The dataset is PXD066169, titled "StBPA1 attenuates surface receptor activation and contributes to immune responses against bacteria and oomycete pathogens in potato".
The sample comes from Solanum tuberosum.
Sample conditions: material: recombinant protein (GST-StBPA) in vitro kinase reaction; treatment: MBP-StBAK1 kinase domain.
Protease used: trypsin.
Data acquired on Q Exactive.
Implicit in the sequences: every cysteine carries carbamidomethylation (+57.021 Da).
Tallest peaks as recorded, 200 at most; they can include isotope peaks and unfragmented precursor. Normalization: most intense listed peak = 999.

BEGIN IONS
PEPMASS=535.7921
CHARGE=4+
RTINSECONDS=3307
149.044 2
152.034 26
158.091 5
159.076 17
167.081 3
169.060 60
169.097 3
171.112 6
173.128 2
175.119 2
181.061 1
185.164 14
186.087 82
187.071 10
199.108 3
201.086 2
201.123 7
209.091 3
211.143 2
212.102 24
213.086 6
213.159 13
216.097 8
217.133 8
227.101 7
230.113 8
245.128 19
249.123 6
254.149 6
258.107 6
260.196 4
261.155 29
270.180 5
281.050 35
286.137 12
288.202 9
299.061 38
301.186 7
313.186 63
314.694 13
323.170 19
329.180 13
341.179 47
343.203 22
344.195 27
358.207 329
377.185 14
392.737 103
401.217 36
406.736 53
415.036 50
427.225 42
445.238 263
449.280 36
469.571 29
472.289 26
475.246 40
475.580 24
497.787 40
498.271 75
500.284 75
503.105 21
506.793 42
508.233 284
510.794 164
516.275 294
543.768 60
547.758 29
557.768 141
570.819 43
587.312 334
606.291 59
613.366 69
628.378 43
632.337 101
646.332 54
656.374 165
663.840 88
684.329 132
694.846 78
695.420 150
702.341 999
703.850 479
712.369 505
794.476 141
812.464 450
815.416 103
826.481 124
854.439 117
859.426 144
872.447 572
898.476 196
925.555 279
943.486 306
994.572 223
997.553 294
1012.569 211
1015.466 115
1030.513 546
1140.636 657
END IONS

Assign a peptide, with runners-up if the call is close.
GQPSKPFVGVLSAGIN[Deamidated]AASPNK
Confidence: high, 99%

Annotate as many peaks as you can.
158.091 is a2, 159.076 is internal SA, 169.060 is b2-NH3, 171.112 is internal GI, 173.128 is internal LS-CO, 185.164 is internal VL-CO, 186.087 is b2, 187.071 is internal N[Deamidated]A, 201.123 is internal LS, 212.102 is internal PN, 213.159 is internal VL, 216.097 is internal SAG, 217.133 is internal PF-CO, 230.113 is internal AAS, 245.128 is internal PF, 258.107 is internal N[Deamidated]AA, 261.155 is y2, 270.180 is internal GVL, 286.137 is internal GIN[Deamidated], 313.186 is internal PSK, 329.180 is internal LSAG, 341.179 is y3-NH3, 344.195 is internal PFV, 358.207 is y3, 401.217 is internal PFVG, 427.225 is y4-H2O, 445.238 is y4, 472.289 is internal KPFV, 498.271 is b5, 500.284 is internal PFVGV, 516.275 is y5, 587.312 is y6, 613.366 is internal PFVGVL, 656.374 is internal PSKPFV, 684.329 is y7-H2O, 702.341 is y7, 815.416 is y8, 854.439 is y9-H2O, 872.447 is y9, 898.476 is b9, 943.486 is y10, 997.553 is b10, 1030.513 is y11

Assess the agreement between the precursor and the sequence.
Compared with the calculated m/z (535.7904), the error amounts to +3.2 ppm.

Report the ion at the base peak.
m/z 702.341 represents y7, namely the last 7 residues (NAASPNK), charge 1+.